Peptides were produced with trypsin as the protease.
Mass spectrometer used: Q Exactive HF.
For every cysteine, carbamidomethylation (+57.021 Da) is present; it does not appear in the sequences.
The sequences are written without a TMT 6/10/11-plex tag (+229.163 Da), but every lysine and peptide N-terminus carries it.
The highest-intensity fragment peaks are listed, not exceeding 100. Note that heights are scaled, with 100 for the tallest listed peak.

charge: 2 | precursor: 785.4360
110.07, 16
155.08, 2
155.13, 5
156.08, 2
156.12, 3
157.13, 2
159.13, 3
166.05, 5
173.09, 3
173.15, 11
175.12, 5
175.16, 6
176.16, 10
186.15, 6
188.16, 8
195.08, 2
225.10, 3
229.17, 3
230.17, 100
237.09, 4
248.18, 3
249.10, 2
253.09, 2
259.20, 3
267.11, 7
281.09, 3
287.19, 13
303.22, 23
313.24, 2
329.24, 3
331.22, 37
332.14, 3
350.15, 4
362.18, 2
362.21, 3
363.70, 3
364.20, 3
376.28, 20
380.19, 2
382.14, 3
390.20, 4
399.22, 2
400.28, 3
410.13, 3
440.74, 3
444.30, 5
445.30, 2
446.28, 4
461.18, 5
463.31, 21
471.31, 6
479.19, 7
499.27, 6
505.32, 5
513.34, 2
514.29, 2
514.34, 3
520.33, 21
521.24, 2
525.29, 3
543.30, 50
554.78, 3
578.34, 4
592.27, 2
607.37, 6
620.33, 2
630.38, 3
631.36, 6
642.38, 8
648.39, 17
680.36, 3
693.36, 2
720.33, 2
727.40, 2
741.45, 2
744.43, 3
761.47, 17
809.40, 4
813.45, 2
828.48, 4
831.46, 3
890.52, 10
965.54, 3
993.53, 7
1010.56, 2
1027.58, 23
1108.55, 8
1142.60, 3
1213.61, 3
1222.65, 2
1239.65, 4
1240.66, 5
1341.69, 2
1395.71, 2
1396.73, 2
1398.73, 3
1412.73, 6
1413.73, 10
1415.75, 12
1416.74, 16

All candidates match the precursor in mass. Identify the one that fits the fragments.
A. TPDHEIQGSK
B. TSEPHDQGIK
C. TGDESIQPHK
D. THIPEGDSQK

Answer: A

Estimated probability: 0.99
Assignments: 110.07 -> Imm-H | 225.10 -> int(DH-CO) | 230.17 -> cleaved tag | 249.10 -> int(HE-H2O) | 253.09 -> int(DH) | 267.11 -> int(HE) | 303.22 -> a1 | 331.22 -> b1 | 350.15 -> int(PDH) | 362.18 -> int(HEI-H2O) | 376.28 -> y1 | 380.19 -> int(HEI) | 382.14 -> int(DHE) | 400.28 -> a2 | 445.30 -> y2-H2O | 446.28 -> y2-NH3 | 463.31 -> y2 | 479.19 -> int(PDHE) | 514.29 -> y7²⁺ | 520.33 -> y3 | 525.29 -> b3-H2O | 543.30 -> b3 | 592.27 -> int(PDHEI) | 620.33 -> y9²⁺ | 630.38 -> y4-H2O | 631.36 -> y4-NH3 | 648.39 -> y4 | 680.36 -> b4 | 720.33 -> int(PDHEIQ) | 761.47 -> y5 | 809.40 -> b5 | 890.52 -> y6 | 1027.58 -> y7 | 1142.60 -> y8 | 1239.65 -> y9 | 1240.66 -> y9+i